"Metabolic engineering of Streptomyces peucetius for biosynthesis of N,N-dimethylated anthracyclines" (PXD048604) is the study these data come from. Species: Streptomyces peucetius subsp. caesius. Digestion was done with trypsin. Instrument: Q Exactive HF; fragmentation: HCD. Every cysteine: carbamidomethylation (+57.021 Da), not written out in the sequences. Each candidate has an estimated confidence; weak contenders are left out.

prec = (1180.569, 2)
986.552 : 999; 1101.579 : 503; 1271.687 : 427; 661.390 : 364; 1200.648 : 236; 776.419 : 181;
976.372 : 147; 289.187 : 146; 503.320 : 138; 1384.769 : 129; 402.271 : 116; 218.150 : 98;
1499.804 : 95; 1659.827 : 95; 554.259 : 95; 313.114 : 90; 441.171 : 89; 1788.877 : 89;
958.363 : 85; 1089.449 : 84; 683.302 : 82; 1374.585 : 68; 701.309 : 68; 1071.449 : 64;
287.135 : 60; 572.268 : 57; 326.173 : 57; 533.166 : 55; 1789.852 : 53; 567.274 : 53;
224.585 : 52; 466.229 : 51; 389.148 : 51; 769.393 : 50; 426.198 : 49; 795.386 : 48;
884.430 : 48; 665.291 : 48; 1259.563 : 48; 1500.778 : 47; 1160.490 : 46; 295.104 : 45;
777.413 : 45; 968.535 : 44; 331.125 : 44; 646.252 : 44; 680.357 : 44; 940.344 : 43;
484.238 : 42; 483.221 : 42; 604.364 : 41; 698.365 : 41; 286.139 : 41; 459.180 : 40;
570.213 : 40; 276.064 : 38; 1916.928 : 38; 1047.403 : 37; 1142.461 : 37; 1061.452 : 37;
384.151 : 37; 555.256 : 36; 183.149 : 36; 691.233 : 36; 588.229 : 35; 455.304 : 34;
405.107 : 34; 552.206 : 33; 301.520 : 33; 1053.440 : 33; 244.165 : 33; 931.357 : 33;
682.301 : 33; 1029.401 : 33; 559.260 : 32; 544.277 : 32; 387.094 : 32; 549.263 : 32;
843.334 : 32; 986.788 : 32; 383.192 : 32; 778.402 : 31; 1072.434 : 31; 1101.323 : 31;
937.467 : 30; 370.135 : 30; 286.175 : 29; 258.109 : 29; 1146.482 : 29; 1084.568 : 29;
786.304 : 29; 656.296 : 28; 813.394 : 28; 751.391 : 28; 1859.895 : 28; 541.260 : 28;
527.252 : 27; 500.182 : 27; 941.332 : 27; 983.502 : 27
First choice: IGDGTGAECDIAVDPIDGTTLAAK
P(correct): 0.99
PTMs: only the fixed ones
Molecular formula: C98H162N26O39S
Calculated mass: 2359.1213 Da
Share of listed intensity explained: 72%
Bond coverage: 18 of 23
Fragment annotation: 218.150 is y2; 258.109 is int. GAE; 276.064 is int. CD; 286.139 is b3; 286.175 is int. TLA; 287.135 is int. GTGA; 289.187 is y3; 326.173 is int. DPI; 331.125 is int. GDGT; 383.192 is int. AVDP; 387.094 is int. ECD-H2O; 389.148 is int. CDI; 402.271 is y4; 405.107 is int. ECD; 426.198 is b5-H2O; 483.221 is b6-H2O; 484.238 is int. PIDGT; 503.320 is y5; 544.277 is a7; 554.259 is b7-H2O; 572.268 is b7; 604.364 is y6; 661.390 is y7; 683.302 is b8-H2O; 701.309 is b8; 776.419 is y8; 843.334 is b9-H2O; 958.363 is b10-H2O; 968.535 is y10-H2O; 976.372 is b10; 986.552 is y10; 1061.452 is a11; 1071.449 is b11-H2O; 1089.449 is b11; 1101.579 is y11; 1160.490 is b12; 1200.648 is y12; 1259.563 is b13; 1271.687 is y13; 1374.585 is b14; 1384.769 is y14; 1499.804 is y15; 1659.827 is y16; 1788.877 is y17; 1859.895 is y18; 1916.928 is y19